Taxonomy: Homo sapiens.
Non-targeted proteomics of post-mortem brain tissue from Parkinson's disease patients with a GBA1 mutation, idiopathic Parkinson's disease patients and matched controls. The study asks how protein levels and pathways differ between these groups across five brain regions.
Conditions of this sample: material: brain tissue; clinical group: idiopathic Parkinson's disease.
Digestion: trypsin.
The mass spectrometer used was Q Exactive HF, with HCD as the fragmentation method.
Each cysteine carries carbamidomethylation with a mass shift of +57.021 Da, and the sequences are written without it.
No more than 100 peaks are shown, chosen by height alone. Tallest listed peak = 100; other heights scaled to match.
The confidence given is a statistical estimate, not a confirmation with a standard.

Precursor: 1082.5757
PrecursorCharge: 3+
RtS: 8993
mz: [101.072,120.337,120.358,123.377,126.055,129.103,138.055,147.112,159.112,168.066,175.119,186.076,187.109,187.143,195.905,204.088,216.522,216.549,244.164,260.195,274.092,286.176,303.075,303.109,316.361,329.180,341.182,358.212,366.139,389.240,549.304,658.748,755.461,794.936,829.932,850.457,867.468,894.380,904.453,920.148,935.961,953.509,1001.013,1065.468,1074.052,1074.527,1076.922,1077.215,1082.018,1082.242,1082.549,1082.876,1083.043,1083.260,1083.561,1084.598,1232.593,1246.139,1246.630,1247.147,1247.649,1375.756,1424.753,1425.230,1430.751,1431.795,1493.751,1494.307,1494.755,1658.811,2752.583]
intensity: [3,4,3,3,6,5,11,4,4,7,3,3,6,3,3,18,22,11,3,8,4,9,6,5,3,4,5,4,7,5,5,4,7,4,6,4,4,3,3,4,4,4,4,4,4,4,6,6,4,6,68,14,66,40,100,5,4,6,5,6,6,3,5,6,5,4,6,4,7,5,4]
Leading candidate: SVVLMSHLGRPD[-18.0106]GVPMPDKYSLEPVAVELK
Certainty: very low, 35%
Explained peaks: y1-H2O at 129.103; y1 at 147.112; a2 at 159.112; b2 at 187.109; y2 at 260.195; b3 at 286.176; PDK internal at 341.182; y3 at 389.240; y7 at 755.461; b16++ at 829.932; b8 at 867.468; b18++ at 935.961; b23++ at 1246.139; b23++ M+1 at 1246.630; y12 at 1375.756; b14 at 1430.751; b28++ at 1493.751; b16 at 1658.811